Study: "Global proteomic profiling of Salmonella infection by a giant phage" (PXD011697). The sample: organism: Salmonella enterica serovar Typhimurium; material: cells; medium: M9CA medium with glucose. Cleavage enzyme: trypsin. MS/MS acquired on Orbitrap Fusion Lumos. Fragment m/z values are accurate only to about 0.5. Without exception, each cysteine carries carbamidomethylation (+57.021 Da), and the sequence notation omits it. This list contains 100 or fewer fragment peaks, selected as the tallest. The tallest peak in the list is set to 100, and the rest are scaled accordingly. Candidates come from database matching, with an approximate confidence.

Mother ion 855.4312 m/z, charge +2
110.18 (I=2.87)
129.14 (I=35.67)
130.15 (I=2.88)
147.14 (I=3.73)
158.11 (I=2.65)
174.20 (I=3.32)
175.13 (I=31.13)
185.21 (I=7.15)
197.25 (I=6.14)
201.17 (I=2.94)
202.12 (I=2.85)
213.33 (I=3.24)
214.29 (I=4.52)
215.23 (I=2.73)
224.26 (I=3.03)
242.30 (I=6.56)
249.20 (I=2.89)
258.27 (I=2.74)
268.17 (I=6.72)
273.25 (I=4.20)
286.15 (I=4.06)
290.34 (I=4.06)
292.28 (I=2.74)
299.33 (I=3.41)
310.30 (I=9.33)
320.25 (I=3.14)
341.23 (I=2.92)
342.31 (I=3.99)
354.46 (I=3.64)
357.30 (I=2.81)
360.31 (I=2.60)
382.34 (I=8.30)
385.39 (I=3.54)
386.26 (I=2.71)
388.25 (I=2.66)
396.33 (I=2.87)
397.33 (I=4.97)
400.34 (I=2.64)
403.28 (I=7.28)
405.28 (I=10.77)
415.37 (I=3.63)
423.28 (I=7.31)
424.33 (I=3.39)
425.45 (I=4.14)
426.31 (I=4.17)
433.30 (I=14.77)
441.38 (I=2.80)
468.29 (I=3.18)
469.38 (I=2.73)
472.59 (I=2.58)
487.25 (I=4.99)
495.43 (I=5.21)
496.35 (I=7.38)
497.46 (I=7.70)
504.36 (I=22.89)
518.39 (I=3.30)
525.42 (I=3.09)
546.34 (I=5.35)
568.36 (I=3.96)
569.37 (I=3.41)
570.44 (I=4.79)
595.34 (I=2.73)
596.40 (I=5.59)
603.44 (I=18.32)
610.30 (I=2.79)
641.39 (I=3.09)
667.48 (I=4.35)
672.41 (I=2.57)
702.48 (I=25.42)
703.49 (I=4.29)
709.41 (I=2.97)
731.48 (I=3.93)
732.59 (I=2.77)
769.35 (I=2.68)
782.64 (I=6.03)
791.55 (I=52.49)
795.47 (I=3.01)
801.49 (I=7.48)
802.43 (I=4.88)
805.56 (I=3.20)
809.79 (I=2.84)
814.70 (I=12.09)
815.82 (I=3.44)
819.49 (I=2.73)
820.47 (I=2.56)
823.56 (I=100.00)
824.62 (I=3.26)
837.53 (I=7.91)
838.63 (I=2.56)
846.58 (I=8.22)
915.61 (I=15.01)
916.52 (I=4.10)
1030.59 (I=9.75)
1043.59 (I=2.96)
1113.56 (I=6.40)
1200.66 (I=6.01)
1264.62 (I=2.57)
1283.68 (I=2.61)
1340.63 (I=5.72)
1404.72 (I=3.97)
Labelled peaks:
- y1-17, 158.11
- y1, 175.13
- a2, 214.29
- b2-18, 224.26
- b2, 242.30
- y2-17, 273.25
- y2, 290.34
- b3, 299.33
- y3, 403.28
- y4, 504.36
- y5, 603.44
- y6, 702.48
- y6 isotope, 703.49
- y14(2+), 791.55
- b7, 795.47
- y7, 801.49
- y7 isotope, 802.43
- precursor-18(2+), 846.58
- y8, 915.61
- y8 isotope, 916.52
- y9, 1030.59
- y11, 1264.62
Candidate: KLGM(+15.99)SM(+15.99)DNVVVTLDR [99%]
Calculated monoisotopic mass: 1708.8488 Da | Error: -0.6 ppm